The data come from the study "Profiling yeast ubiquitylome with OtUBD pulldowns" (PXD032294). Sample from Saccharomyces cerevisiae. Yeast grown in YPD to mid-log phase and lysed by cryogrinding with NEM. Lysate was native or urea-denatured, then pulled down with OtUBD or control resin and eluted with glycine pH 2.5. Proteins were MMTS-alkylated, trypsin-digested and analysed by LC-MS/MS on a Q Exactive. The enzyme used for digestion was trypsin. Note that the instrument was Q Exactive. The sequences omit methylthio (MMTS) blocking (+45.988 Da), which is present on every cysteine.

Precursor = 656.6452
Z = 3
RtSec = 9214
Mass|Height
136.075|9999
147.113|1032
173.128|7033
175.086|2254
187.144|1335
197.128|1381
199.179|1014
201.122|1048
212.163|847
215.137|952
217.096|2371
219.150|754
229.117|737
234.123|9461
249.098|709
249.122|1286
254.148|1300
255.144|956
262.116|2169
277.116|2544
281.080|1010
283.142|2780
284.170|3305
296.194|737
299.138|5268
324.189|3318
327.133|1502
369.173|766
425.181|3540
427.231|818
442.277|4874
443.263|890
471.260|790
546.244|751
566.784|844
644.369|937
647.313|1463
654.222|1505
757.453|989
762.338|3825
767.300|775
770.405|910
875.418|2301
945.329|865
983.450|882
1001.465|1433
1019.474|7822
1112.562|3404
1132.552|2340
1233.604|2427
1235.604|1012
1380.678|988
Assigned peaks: 136.08 Y immonium; 147.11 y1; 173.13 internal SI-CO; 187.14 internal TI-CO; 197.13 internal TI-H2O; 201.12 internal SI; 215.14 internal TI; 229.12 internal ID; 234.12 a2; 249.12 internal FT; 262.12 b2; 277.12 internal FE; 284.17 y2; 299.14 internal YY-CO; 327.13 internal YY; 425.18 b3; 566.78 y10 2+; 647.31 y5; 762.34 y6; 875.42 y7; 1001.47 y9-H2O; 1019.47 y9; 1132.55 y10; 1233.60 y11; 1380.68 y12
Peptide: NFYYFTIGSIDSFEHK - 0.99
Modifications: none
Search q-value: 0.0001
Source protein: Mitochondrial inner membrane m-AAA protease component YTA12 (YTA12, P40341)
Location: 250-265
Species: Saccharomyces cerevisiae